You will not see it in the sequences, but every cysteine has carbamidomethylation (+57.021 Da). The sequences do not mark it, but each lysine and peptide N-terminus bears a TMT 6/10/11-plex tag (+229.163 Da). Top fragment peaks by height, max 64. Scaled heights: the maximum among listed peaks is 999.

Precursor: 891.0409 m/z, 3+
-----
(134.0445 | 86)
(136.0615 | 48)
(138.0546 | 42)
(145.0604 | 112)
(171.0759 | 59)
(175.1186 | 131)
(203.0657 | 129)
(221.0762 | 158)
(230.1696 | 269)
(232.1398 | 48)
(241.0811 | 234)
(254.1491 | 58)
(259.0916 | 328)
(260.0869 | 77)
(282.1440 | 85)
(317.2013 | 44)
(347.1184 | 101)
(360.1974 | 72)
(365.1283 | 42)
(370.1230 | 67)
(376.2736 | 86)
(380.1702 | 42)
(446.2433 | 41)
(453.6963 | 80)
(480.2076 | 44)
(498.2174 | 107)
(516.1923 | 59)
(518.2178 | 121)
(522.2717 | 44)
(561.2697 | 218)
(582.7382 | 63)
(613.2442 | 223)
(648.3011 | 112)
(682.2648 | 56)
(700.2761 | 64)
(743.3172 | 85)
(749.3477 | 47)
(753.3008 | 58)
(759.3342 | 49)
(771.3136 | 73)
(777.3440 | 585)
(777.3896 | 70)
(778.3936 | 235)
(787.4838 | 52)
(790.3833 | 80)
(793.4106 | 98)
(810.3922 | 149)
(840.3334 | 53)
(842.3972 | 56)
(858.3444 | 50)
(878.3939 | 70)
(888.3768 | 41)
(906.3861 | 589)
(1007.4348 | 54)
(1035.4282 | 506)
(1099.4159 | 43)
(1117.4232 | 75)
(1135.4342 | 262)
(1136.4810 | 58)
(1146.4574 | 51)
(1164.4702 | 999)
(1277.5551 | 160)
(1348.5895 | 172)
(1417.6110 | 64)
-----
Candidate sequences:
1. SEDSEEEELASTPPSSEDSASGSD (confidence 99%)
Modifications: only the fixed ones
Monoisotopic mass: 2670.0991 Da
Precursor error: +0.7 ppm
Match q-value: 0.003
Protein: FACT complex subunit SSRP1 (SSRP1, Q08945)
Organism: Homo sapiens
Measured neutral mass: 2670.101 Da
Assignments: 134.0445 is y1, 221.0762 is y2, 365.1283 is y4, 1135.4342 is y12, 317.2013 is b1, 446.2433 is b2, 561.2697 is b3, 648.3011 is b4, 777.3440 is b5, 906.3861 is b6, 1035.4282 is b7, 1164.4702 is b8, 1277.5551 is b9, 1348.5895 is b10, 203.0657 is y2-H2O, 260.0869 is y3-H2O, 347.1184 is y4-H2O, 1117.4232 is y12-H2O, 759.3342 is b5-H2O, 888.3768 is b6-H2O, 1146.4574 is b8-H2O, 1417.6110 is b11-H2O, 749.3477 is a5, 878.3939 is a6, 1007.4348 is a7, 1136.4810 is a8, 145.0604 is int. SG, 241.0811 is int. EE-H2O, 259.0916 is int. EE, 282.1440 is int. PPS, 498.2174 is int. PPSSE, 516.1923 is int. PSSED, 613.2442 is int. PPSSED, 230.1696 is cleaved tag

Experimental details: The sample analysed here came from Homo sapiens. The sample: material: cells; medium: IMDM with GlutaMAX and 10% fetal bovine serum; extract: pSer/pThr phosphopeptides (Ti4+-IMAC). Enzyme: trypsin. Spectra were recorded on Q Exactive Plus using HCD fragmentation.